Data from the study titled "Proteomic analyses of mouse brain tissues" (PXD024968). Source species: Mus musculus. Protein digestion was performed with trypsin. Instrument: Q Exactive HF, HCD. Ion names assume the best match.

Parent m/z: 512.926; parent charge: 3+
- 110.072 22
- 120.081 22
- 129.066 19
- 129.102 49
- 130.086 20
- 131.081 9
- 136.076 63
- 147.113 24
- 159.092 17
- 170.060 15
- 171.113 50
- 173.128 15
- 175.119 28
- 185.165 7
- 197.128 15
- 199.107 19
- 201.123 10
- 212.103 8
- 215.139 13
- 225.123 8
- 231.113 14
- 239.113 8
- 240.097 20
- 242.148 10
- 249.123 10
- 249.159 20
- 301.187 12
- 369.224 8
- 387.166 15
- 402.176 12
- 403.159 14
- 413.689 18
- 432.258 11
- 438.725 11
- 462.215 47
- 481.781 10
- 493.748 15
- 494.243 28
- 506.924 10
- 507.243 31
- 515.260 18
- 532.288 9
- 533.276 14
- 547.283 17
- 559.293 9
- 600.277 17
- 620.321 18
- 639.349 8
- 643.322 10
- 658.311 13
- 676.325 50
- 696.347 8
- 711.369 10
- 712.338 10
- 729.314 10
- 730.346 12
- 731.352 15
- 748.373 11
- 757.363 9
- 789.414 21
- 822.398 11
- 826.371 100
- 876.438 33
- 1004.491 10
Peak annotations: {"147.11": "y1 +K", "432.26": "y3 +RE", "547.28": "y4 +D", "676.33": "y5 +E", "789.41": "y6 +I", "876.44": "y7 +S", "438.73": "y7^2", "1004.49": "y8 +Q", "559.29": "y9^2 +L", "533.28": "b4", "748.37": "b6 +QS", "129.10": "y1-18", "130.09": "y1-17", "658.31": "y5-18", "493.75": "y8-18^2", "494.24": "y8-17^2", "696.35": "y11-17^2", "239.11": "b2-18", "240.10": "b2-17", "402.18": "b3-18", "403.16": "b3-17", "515.26": "b4-18", "643.32": "b5-18", "730.35": "b6-18", "506.92": "p-18^3", "507.24": "p-17^3", "173.13": "internal SI-28", "201.12": "internal SI", "242.15": "internal LQ", "136.08": "immonium Y"}
Assignment: QQYLQSIEDREK
Assignment confidence: 99%
Modifications: none; Monoisotopic mass: 1535.7580 Da; Intensity explained: 48%; Bond coverage: 8 of 11; From protein: Succinate dehydrogenase [ubiquinone] iron-sulfur subunit, mitochondrial (Sdhb, Q9CQA3); Residues whose order the peaks leave open: Q1-Y3, R10-E11